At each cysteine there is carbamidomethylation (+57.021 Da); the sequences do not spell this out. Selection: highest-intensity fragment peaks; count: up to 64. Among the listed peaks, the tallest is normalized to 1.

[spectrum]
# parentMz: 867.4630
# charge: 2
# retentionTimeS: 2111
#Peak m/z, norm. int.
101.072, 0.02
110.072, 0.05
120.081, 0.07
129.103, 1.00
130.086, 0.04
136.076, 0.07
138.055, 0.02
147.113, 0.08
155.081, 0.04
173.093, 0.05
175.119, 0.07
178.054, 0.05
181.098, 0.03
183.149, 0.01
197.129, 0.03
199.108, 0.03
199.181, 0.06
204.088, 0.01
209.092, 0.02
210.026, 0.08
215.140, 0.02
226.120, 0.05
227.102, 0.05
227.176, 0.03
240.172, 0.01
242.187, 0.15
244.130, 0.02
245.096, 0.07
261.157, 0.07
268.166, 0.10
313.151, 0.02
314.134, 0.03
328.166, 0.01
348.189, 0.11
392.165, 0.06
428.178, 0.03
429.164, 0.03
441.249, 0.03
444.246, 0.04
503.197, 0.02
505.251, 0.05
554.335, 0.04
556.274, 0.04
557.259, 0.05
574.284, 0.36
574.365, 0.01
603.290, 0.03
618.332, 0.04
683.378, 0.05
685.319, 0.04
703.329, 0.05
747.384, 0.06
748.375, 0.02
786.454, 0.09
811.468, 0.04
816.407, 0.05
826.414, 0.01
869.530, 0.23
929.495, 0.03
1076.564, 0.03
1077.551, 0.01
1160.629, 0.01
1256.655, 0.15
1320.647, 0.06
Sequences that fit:
#1 ATLKPM[Oxidation]FLLEPESNK, high
Molecular formula: C78H128N18O24S; Monoisotopic mass: 1732.9070 Da; Precursor mass error: +2.6 ppm; Intensity explained: 62%; Backbone bonds with an ion: 10 of 14; Protein match: Dynein axonemal intermediate chain 3 (DNAI3, Q8IWG1); Protein positions: 447-461; Observed mass: 1732.911 Da; Residues the ladder does not order: A1-T2, L3-K4, P5-M6, P11-E12
Peak assignments:
mz,ion
129.10,y1-H2O
574.28,y5
1256.66,y11-CH4SO
348.19,y3
268.17,b3-H2O
147.11,y1
120.08,imm F
261.16,y2
392.17,int. PM[Oxidation]F
1320.65,y11
505.25,int. PM[Oxidation]FL
703.33,y6
557.26,y5-NH3
816.41,y7
173.09,b2
130.09,y1-NH3
685.32,y6-H2O
556.27,y5-H2O
155.08,b2-H2O
618.33,int. PM[Oxidation]FLL
428.18,int. PESN
603.29,y10-H2O²⁺
929.50,y8
1076.56,y9
314.13,int. PES
244.13,y2-NH3
1160.63,b10

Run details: The biological source of the sample is Homo sapiens. Recorded for this sample: material: ejaculated spermatozoa. Cleaved with trypsin. Method used for fragmentation: HCD.